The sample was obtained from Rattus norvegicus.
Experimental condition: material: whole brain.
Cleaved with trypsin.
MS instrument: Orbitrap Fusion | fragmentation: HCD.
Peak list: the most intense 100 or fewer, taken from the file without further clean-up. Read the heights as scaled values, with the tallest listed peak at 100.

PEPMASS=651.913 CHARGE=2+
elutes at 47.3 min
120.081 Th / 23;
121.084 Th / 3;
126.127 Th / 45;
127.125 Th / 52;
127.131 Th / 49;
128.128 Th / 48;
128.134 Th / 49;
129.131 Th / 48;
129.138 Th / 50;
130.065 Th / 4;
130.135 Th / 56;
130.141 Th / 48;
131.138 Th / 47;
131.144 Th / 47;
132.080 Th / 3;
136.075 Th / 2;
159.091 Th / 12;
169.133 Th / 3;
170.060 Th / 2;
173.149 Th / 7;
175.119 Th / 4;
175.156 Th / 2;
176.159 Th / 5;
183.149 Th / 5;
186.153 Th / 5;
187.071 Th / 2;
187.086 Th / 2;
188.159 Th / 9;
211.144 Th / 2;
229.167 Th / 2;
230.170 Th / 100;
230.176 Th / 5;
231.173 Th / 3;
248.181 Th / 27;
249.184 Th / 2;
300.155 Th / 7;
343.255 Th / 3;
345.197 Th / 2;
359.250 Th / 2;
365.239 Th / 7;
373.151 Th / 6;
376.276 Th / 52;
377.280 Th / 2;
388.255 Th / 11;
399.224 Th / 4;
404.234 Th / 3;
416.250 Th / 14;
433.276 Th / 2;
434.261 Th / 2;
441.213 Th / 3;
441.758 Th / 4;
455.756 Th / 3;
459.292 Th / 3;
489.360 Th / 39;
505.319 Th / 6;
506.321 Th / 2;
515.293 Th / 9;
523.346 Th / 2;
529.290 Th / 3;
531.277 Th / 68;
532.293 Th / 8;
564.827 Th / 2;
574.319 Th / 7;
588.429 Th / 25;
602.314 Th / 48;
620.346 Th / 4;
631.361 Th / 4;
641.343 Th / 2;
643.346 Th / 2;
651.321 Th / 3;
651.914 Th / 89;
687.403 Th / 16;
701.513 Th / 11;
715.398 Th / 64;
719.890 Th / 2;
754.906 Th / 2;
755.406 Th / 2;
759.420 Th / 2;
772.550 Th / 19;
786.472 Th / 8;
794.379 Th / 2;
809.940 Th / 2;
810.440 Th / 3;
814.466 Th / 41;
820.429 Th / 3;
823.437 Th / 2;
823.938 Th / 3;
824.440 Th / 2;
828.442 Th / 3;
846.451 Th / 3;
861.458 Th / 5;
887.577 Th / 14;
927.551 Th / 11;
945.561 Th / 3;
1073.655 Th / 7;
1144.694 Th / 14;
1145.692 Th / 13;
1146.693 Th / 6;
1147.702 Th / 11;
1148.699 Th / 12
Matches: {"[+229.1629]-WDALVIK[+229.1629]": "likely", "[+229.1629]-WDALVLK[+229.1629]": "unlikely"}
Mass alone cannot separate the I and L versions.
Measured neutral mass: 1301.811 Da
Marked peaks (best match):
- 126.127: reporter
- 127.125: reporter
- 127.131: reporter
- 128.128: reporter
- 128.134: reporter
- 129.131: reporter
- 129.138: reporter
- 130.135: reporter
- 130.141: reporter
- 131.138: reporter
- 131.144: reporter
- 159.091: Imm-W
- 187.071: int DA
- 230.170: whole tag
- 231.173: whole tag iso1
- 300.155: int DAL
- 359.250: y1-NH3
- 376.276: y1
- 377.280: y1 iso1
- 388.255: a1
- 399.224: int DALV
- 416.250: b1
- 489.360: y2
- 531.277: b2
- 574.319: a3
- 588.429: y3
- 602.314: b3
- 651.914: precursor++
- 687.403: a4
- 701.513: y4
- 715.398: b4
- 772.550: y5
- 786.472: a5
- 814.466: b5
- 887.577: y6
- 927.551: b6